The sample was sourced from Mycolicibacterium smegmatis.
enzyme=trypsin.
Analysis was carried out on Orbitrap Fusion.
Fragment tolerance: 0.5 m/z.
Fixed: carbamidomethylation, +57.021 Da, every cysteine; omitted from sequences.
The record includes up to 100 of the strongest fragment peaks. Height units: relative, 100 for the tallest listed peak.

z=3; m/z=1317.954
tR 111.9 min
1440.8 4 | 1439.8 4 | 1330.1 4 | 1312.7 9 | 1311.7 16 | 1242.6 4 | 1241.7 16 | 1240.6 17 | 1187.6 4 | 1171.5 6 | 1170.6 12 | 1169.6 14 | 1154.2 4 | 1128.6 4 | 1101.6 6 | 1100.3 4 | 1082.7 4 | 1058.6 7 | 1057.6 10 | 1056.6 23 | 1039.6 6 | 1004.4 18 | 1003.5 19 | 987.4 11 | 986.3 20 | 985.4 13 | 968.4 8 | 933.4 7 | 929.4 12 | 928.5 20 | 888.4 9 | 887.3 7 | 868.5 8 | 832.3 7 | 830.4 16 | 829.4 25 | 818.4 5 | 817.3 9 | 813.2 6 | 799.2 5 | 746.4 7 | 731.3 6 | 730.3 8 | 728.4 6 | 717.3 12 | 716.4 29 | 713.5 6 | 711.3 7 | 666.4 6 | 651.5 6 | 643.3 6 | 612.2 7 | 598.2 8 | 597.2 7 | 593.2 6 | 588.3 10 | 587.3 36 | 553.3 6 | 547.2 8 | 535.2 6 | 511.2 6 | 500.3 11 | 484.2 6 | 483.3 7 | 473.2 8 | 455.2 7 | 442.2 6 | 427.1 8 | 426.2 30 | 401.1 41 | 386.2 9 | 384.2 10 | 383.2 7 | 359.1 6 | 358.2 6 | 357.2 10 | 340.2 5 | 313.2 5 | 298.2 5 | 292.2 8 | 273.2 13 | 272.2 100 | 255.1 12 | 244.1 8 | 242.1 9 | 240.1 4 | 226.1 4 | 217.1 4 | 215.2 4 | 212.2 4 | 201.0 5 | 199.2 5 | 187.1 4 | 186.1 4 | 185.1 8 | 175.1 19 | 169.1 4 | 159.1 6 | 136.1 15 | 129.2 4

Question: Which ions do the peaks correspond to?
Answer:
y1 +R: 175.1
y2 +P: 272.2
y3 +E: 401.1
y4 +V: 500.3
y5 +S: 587.3
y6 +E: 716.4
y7 +I: 829.4
y8 +V: 928.5
y9 +Q: 1056.6
y10 +L: 1169.6
y11 +A: 1240.6
y12 +A: 1311.7
y13 +Q: 1439.8
b5: 442.2
b7 +SN: 643.3
b8 +S: 730.3
b9 +S: 817.3
b11 +SV: 1003.5
y2-NH3: 255.1
y3-H2O: 383.2
y3-NH3: 384.2
y4-NH3: 483.3
y9-NH3: 1039.6
b3-H2O: 240.1
b10-NH3: 887.3
b11-H2O: 985.4
b11-NH3: 986.3
imm(Y): 136.1
y5 isotope: 588.3
y6 isotope: 717.3
b9 isotope: 818.4
y7 isotope: 830.4
y8 isotope: 929.4
b11-NH3 isotope: 987.4
y9 isotope: 1057.6
y10 isotope: 1170.6
y11 isotope: 1241.7
y12 isotope: 1312.7
y13 isotope: 1440.8

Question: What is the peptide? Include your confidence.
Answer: AADPSSNSSSVPAANGADYADTASAAYQAALQVIESVEPR (confidence 99%)

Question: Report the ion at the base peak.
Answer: Identity of m/z 272.2: y2 - the last 2 residues (PR), charge 1+.

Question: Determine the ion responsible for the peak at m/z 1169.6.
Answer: m/z 1169.6 = y10; the last 10 residues (LQVIESVEPR), charge 1+.

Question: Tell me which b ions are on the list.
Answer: b5, b7, b8, b9 and b11.